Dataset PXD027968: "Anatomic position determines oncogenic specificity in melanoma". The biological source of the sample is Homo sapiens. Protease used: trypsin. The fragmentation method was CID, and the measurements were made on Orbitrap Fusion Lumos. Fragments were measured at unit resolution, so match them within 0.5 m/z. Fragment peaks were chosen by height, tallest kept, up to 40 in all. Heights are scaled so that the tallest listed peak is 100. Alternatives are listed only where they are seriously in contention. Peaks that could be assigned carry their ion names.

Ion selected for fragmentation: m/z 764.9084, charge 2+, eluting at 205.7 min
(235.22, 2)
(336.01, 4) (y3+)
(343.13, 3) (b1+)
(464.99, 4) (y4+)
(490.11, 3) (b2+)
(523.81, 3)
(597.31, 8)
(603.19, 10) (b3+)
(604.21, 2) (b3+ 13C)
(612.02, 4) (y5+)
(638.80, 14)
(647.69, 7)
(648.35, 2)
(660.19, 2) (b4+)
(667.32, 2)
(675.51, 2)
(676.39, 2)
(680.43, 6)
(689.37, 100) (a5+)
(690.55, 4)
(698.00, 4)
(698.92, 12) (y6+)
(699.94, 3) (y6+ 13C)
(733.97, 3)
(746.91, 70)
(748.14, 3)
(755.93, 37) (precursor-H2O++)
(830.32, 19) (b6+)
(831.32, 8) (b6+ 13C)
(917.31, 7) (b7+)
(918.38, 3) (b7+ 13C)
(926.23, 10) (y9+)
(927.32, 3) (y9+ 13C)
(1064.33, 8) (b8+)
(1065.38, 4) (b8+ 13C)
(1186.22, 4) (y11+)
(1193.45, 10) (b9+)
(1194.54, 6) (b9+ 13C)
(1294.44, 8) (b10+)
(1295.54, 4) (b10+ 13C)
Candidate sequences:
1. [+229.1629]-LFIGGLSFETTD	almost certain, 99%
Mass error: -0.1 ppm | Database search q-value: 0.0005 | Residues the ladder does not order: G5-L6, T11-D12